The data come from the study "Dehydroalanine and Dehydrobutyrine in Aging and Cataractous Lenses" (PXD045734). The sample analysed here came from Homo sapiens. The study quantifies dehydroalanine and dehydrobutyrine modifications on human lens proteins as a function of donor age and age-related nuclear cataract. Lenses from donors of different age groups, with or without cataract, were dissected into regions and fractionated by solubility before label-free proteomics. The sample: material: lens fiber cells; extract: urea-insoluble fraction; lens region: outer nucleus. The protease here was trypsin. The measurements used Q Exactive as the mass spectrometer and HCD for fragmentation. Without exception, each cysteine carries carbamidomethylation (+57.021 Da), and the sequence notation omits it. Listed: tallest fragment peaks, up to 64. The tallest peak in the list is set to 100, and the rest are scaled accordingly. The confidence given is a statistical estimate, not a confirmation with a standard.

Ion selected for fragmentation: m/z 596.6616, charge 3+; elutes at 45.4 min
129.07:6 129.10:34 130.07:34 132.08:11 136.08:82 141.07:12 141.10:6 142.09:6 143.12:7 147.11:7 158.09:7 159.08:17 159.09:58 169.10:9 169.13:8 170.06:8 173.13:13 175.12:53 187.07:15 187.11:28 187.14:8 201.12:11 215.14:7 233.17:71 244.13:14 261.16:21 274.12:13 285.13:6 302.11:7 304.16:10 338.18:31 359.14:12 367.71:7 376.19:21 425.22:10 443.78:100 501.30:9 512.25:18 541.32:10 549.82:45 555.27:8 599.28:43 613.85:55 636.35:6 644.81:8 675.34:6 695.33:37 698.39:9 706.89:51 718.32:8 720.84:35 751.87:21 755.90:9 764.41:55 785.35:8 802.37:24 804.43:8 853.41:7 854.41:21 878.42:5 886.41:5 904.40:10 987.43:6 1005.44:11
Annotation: 175.12 y1 +R; 443.78 y8++; 501.30 y9++ +N[Deamidated]; 549.82 y10++ +P; 613.85 y12++ +GA; 706.89 y13++ +W; 764.41 y14++ +D; 261.16 b2 +FL; 376.19 b3 +D; 158.09 y1-NH3; 541.32 y10-NH3++; 698.39 y13-NH3++; 755.90 y14-NH3++; 233.17 a2; 129.07 internal GA; 141.10 internal AP-CO; 159.08 internal N[Deamidated]A-CO; 169.10 internal AP; 173.13 internal SL-CO; 187.07 internal N[Deamidated]A; 201.12 internal SL; 244.13 internal VGS; 274.12 internal DW-CO; 302.11 internal DW; 359.14 internal DWG; 159.09 immonium W
Assignment: FLDWGAPN[Deamidated]AKVGSLRR (0.90)
Modifications: deamidation on N8
Molecular formula: C81H126N24O22
Mass error: +8.4 ppm
Explained intensity: 53%
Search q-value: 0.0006
Protein match: Gamma-crystallin B (CRYGB, P07316)
Protein's organism: Homo sapiens
Stretches of unproven order: F1-L2, G5-A6, A9-R15